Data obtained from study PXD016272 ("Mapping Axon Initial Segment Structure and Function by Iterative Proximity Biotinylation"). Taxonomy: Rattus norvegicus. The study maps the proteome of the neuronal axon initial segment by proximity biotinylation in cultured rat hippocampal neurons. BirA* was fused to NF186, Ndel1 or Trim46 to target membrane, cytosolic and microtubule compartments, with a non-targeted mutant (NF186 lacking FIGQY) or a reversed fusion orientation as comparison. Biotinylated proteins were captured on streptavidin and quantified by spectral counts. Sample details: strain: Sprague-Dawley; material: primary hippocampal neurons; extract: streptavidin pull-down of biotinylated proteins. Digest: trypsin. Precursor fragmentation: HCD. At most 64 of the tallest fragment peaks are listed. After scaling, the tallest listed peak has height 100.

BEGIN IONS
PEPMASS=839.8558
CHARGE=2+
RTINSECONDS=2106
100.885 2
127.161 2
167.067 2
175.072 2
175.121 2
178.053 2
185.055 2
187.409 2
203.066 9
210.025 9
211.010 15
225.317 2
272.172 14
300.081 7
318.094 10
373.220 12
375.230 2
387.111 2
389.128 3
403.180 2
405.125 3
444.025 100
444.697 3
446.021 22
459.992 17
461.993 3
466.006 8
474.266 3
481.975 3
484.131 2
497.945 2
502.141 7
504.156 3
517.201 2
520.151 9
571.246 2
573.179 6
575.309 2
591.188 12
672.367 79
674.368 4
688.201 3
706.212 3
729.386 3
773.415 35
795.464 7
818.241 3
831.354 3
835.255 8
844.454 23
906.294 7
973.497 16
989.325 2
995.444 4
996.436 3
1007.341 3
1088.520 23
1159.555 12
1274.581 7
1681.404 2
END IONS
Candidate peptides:
  DSDSDADEATPTTTPR [confident]
Modified residues: none
Molecular formula: C65H103N19O33
Monoisotopic mass: 1677.6966 Da
Precursor error: +0.3 ppm
Share of listed intensity explained: 58%
Bonds covered: 14 of 15
From protein: H/ACA ribonucleoprotein complex subunit DKC1 (Dkc1, P40615)
Protein positions: 451-466
Species: Rattus norvegicus
Order not shown by the fragments: D1-S2
What each peak is: 175.121 [y1] | 272.172 [y2] | 373.220 [y3] | 474.266 [y4] | 575.309 [y5] | 672.367 [y6] | 773.415 [y7] | 844.454 [y8] | 973.497 [y9] | 1088.520 [y10] | 1159.555 [y11] | 1274.581 [y12] | 203.066 [b2] | 318.094 [b3] | 405.125 [b4] | 520.151 [b5] | 591.188 [b6] | 706.212 [b7] | 835.255 [b8] | 906.294 [b9] | 1007.341 [b10] | 185.055 [b2-H2O] | 300.081 [b3-H2O] | 387.111 [b4-H2O] | 502.141 [b5-H2O] | 573.179 [b6-H2O] | 688.201 [b7-H2O] | 989.325 [b10-H2O] | 175.072 [a2] | 389.128 [int DSDA]